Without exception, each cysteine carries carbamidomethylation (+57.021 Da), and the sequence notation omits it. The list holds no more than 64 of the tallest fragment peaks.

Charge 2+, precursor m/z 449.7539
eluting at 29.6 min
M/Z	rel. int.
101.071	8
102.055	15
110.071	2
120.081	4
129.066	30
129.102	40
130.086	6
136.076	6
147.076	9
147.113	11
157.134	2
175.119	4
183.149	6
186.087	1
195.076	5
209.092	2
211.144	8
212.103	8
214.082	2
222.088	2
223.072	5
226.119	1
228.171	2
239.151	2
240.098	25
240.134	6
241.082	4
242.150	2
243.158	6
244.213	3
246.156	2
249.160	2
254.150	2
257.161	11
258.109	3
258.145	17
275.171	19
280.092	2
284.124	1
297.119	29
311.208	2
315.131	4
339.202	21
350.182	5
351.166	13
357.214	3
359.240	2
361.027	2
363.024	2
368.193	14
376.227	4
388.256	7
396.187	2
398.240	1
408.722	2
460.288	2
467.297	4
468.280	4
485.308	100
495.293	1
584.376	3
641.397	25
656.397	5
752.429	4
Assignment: EQGVPLQK
P(correct): 99%
Molecular formula: C39H67N11O13
Precursor error: +1.4 ppm
Observed mass: 897.493 Da
Order taken from the database: E1-Q2
Assigned peaks:
imm(Q)	101.071
a1	102.055
y1-H2O	129.102
y1-NH3	130.086
y1	147.113
PL-CO internal	183.149
QG internal	186.087
PL internal	211.144
b2-H2O	240.098
b2-NH3	241.082
LQ internal	242.150
y4++	243.158
GVP internal	254.150
y2-H2O	257.161
b2	258.109
y2-NH3	258.145
y2	275.171
b3-H2O	297.119
b3	315.131
PLQ internal	339.202
y3	388.256
b4-H2O	396.187
y4-H2O	467.297
y4-NH3	468.280
y4	485.308
y5	584.376
y6	641.397
y7-NH3	752.429

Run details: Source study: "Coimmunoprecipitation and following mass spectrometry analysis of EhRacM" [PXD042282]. Sample organism: Entamoeba histolytica HM-1:IMSS. Experimental condition: strain: HM-1:IMSS; material: trophozoites; genotype: empty vector (pEhEx-HA mock); treatment: DSP crosslinking; medium: BIS medium; extract: anti-HA co-immunoprecipitation eluate. The sample was digested using trypsin. MS/MS acquired on Orbitrap Fusion Lumos.